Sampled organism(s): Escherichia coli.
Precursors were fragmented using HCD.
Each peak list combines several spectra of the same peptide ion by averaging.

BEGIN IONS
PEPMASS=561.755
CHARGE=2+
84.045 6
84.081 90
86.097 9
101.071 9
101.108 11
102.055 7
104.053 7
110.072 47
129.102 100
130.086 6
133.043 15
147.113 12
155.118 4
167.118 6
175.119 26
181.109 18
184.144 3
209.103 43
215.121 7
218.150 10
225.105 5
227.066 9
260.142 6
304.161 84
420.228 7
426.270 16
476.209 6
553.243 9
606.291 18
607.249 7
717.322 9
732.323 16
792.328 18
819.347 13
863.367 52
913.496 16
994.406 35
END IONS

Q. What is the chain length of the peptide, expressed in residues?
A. Peptide length = 10 residues.

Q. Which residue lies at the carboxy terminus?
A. Residue: arginine (R).

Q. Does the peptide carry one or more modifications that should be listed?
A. Yes, it has deamidation on N8.

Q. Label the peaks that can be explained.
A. {"175.119": "y1 +R", "304.161": "y2 +E", "476.209": "y4 +GN[Deamidated]", "607.249": "y5 +M", "792.328": "y7 +GQ", "863.367": "y8 +A", "994.406": "y9 +M", "260.142": "b2 +KM", "819.347": "b8", "101.108": "a1", "553.243": "p-NH3²⁺", "84.045": "imm(E-H2O)", "84.081": "imm(K-NH3)", "101.071": "imm(Q)", "102.055": "imm(E)", "104.053": "imm(M)"}

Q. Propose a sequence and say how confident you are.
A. KMAGQMGN[Deamidated]ER, very strong, 99%

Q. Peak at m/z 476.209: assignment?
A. The annotation at m/z 476.209 is y4, which stands for the last 4 residues (GNER), charge 1+.

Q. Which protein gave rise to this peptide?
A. Large ribosomal subunit protein uL3 (rplC, P60438), residues 160 to 169.

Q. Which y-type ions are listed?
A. y1, y2, y4, y5, y7, y8 and y9.